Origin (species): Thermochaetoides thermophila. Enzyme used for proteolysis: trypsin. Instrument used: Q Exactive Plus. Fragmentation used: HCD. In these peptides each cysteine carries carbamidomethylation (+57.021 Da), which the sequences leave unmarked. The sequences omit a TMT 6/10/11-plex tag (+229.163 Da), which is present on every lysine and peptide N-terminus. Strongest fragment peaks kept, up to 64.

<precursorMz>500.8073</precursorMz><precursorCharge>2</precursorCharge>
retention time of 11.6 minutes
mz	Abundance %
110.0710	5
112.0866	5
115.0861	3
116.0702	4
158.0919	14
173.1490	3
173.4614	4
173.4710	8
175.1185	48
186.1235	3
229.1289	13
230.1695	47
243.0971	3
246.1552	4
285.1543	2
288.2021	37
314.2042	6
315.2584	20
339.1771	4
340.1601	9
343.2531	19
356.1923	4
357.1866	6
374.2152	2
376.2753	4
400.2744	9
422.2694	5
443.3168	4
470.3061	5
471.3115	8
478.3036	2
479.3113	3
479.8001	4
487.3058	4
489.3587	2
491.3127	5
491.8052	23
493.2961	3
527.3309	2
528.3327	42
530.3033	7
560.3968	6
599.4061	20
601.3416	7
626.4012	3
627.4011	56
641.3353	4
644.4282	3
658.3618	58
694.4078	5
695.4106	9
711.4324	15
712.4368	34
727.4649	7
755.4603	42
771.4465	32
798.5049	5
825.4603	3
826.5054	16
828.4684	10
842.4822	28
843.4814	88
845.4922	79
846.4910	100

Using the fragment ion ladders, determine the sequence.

Precursor m/z 500.8073 at 2+ works out to 999.600 Da neutral mass.

y ladder, starting at 19.018 for water plus a proton, read from the C-terminus:
y1 175.1185: +156.1007 = R
y2 246.1552: +71.0367 = A
y3 374.2152: +128.0600 = Q
y 530.3033: +156.0881 = maybe R, or G + V; order not shown
y 601.3416: +71.0383 = A
y 658.3618: +57.0202 = G
Last y -> MH+ (whole peptide): 342.25 = L/I with the terminal +229.16

b ions in order from the N-terminus, measured from a proton (1.007):
b1 343.2531: +342.2458 = L/I with the terminal +229.16
b2 400.2744: +57.0213 = G
b3 471.3115: +71.0371 = A
b4 528.3327: +57.0212 = G
b5 627.4011: +99.0684 = V
b6 755.4603: +128.0592 = Q
From the last b ion to the whole peptide (MH+ - H2O): 227.14 = maybe A + R, or L/I + N, or Q + V; order not shown

This spectrum was matched to LGAGVQAR, which has a computed mass of 999.603 Da. The masses do not tell L from I, so that choice is not read from the ladders.

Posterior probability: 99%
Fragment assignments:
- 175.1185: y1
- 246.1552: y2
- 374.2152: y3
- 530.3033: y5
- 601.3416: y6
- 658.3618: y7
- 343.2531: b1
- 400.2744: b2
- 471.3115: b3
- 528.3327: b4
- 627.4011: b5
- 755.4603: b6
- 158.0919: y1-17
- 229.1289: y2-17
- 357.1866: y3-17
- 641.3353: y7-17
- 315.2584: a1
- 443.3168: a3
- 599.4061: a5
- 727.4649: a6
- 491.8052: p-18(2+)
- 285.1543: internal GVQ
- 356.1923: internal AGVQ
- 112.0866: immonium R-17
- 230.1695: intact tag